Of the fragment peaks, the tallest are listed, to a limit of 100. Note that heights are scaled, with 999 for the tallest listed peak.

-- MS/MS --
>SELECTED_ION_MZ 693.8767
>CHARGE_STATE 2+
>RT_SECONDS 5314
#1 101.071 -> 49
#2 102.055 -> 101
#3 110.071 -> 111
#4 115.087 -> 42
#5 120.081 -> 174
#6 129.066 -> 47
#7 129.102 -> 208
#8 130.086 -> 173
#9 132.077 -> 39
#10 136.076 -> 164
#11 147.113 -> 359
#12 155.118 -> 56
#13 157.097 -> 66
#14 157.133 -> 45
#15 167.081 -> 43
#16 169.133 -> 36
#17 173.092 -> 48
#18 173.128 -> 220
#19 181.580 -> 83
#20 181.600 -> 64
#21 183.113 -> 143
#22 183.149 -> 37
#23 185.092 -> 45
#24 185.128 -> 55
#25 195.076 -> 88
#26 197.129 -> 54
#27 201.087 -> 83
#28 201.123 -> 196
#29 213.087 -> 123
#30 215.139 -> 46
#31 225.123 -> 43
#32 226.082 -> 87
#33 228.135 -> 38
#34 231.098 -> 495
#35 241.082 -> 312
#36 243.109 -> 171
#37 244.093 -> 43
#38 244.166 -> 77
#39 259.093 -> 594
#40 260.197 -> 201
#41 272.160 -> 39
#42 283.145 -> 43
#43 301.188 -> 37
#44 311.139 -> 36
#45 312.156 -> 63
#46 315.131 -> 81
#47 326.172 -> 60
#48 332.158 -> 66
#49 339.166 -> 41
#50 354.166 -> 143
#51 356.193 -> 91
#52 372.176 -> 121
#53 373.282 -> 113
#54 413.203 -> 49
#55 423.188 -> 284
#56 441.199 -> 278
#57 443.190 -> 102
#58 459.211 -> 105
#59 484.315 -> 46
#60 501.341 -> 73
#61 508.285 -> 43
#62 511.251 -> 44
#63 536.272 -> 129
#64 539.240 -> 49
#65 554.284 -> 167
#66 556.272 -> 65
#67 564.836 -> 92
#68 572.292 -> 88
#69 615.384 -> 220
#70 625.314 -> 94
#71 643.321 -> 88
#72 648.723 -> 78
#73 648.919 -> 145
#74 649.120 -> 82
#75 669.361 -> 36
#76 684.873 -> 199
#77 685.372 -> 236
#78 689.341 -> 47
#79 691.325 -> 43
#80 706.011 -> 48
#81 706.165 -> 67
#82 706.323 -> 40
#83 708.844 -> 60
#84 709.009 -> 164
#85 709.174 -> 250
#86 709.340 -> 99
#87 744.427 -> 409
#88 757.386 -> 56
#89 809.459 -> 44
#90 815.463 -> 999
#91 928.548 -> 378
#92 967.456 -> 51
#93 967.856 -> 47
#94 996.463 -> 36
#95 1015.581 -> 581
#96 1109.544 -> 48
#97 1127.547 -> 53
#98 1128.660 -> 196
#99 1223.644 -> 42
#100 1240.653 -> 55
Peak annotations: 101.07 = Imm-Q, 102.06 = a1, 129.10 = y1-H2O, 130.09 = y1-NH3, 147.11 = y1, 157.13 = int(LA-CO), 173.09 = int(AE-CO), 173.13 = int(LS-CO), 183.11 = int(LS-H2O), 185.13 = int(LA), 201.09 = int(AE), 201.12 = int(LS), 226.08 = int(EN-H2O), 231.10 = a2, 241.08 = b2-H2O, 243.11 = int(NQ), 244.09 = int(EN), 259.09 = b2, 260.20 = y2, 272.16 = int(SLA), 315.13 = int(AEN), 354.17 = b3-H2O, 356.19 = int(NQL), 372.18 = b3, 373.28 = y3, 441.20 = b4-H2O, 443.19 = int(AENQ), 459.21 = b4, 484.32 = y4-NH3, 501.34 = y4, 554.28 = b5-H2O, 564.84 = y10++, 572.29 = b5, 615.38 = y5, 625.31 = b6-H2O, 643.32 = b6, 684.87 = precursor-H2O++, 685.37 = precursor-NH3++, 744.43 = y6, 815.46 = y7, 928.55 = y8, 996.46 = b9-H2O, 1015.58 = y9, 1109.54 = b10-H2O, 1127.55 = b10, 1128.66 = y10, 1240.65 = b11
Putative peptide: EELSLAENQLLK
Confidence in the match: 99%
Theoretical neutral mass: 1385.7402 Da
Protein: Mimecan (OGN, P20774)
Species: Homo sapiens
Precursor neutral mass: 1385.739 Da
Cleavage: one end was not made by the enzyme
Residues whose order the peaks leave open: none

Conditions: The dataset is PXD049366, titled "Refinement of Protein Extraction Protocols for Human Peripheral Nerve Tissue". Sample species: Homo sapiens. Conditions of this sample: material: sural nerve tissue, fresh frozen; extract: RIPA buffer then 8 M urea, Bullet Blender; dose: 4700 µg tissue. Proteolytic enzyme: trypsin. Acquired on Orbitrap Eclipse with HCD.